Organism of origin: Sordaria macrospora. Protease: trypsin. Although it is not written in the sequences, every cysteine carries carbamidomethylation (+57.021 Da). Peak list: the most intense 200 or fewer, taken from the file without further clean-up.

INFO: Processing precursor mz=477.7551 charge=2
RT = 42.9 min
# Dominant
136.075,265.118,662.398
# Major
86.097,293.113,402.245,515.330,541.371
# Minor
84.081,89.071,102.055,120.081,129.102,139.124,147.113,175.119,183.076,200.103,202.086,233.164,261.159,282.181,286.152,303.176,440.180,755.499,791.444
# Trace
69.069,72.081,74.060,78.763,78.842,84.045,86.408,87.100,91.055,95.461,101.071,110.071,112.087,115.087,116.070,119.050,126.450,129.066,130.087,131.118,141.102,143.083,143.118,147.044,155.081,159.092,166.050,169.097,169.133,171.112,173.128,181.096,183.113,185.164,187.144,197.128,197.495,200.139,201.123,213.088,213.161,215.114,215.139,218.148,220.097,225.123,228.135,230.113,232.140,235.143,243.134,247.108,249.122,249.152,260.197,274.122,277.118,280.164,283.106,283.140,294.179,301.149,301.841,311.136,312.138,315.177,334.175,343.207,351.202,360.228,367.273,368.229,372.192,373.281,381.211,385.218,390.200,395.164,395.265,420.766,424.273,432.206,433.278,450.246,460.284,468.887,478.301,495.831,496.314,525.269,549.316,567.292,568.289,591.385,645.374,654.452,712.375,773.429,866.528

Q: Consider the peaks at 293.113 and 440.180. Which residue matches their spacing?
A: Gap: 147.067 | Match: phenylalanine (F) | Residue mass: 147.068

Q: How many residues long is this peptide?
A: The peptide is 8 residues long.

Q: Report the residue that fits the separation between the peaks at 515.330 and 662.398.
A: Taking the difference yields 147.068, in agreement with phenylalanine (F), residue mass 147.068.

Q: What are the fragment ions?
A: 175.119 is y1 +R | 232.140 is y2 +G | 303.176 is y3 +A | 402.245 is y4 +V | 515.330 is y5 +I | 662.398 is y6 +F | 791.444 is y7 +E | 293.113 is b2 +YE | 440.180 is b3 +F | 215.114 is y2-NH3 | 286.152 is y3-NH3 | 385.218 is y4-NH3 | 645.374 is y6-NH3 | 773.429 is y7-H2O | 265.118 is a2 | 101.071 is internal AG-CO | 129.066 is internal AG | 143.118 is internal VA-CO | 171.112 is internal VA | 185.164 is internal IV-CO | 213.161 is internal IV | 228.135 is internal VAG | 233.164 is internal FI-CO | 249.122 is internal EF-CO | 261.159 is internal FI | 277.118 is internal EF | 360.228 is internal FIV | 372.192 is internal EFI-H2O | 390.200 is internal EFI | 72.081 is immonium V | 84.045 is immonium E-H2O | 86.097 is immonium L/I | 102.055 is immonium E | 112.087 is immonium R-NH3 | 120.081 is immonium F | 136.075 is immonium Y | 87.100 is immonium L/I iso1

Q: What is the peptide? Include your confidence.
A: YEFIVAGR
Conf.: firm
Likely also present: AQTIPALIK, charge 2, m/z 477.80; its peaks: 147.113 is y1 | 200.103 is b2 | 260.197 is y2 | 301.149 is b3 | 373.281 is y3 | 541.371 is y5 | 654.452 is y6 | 755.499 is y7